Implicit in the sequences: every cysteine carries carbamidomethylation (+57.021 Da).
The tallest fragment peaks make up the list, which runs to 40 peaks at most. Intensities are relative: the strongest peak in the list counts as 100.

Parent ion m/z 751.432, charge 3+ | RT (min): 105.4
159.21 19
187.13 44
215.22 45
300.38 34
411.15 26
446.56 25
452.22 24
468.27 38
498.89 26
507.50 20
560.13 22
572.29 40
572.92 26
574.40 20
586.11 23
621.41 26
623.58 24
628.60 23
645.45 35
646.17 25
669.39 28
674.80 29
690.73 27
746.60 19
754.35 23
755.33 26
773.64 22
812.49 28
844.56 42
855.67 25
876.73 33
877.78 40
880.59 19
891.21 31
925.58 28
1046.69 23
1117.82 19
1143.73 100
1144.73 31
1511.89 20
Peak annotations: 187.13 -> a2 | 215.22 -> b2 | 300.38 -> a3 | 446.56 -> y4 | 452.22 -> b5-H2O | 498.89 -> b11 2+ | 572.29 -> y11 2+ | 574.40 -> y5 | 645.45 -> y6 | 669.39 -> b14 2+ | 773.64 -> y7 | 812.49 -> b9 | 844.56 -> y8 | 925.58 -> b10 | 1046.69 -> y10 | 1143.73 -> y11 | 1144.73 -> y11 isotope | 1511.89 -> y15
Best candidate: TLLAASAIALALPMAAQAQGTLR
Reliability: 99%
Also possible: none
Modifications: none; Theoretical neutral mass: 2251.2722 Da; Explained intensity: 52%; Bond coverage: 13 of 22; Source protein: DUF1236 domain-containing protein (BK022_06895, A0A1S1P7H2); Observed mass: 2251.274 Da; Stretches of unproven order: T1-L2, L3-I8, G20-R23

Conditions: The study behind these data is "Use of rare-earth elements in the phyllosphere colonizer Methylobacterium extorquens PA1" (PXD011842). Derived from Methylorubrum extorquens PA1. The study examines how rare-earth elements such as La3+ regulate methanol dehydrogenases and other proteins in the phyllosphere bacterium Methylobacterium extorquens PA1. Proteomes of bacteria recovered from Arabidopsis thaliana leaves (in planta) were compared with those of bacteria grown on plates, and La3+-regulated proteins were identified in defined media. Conditions of this sample: strain: PA1; material: bacterial cells. enzyme=trypsin. Fragmentation was carried out by HCD, with Orbitrap Fusion as the instrument. The fragment scans are low resolution (about ±0.5 m/z).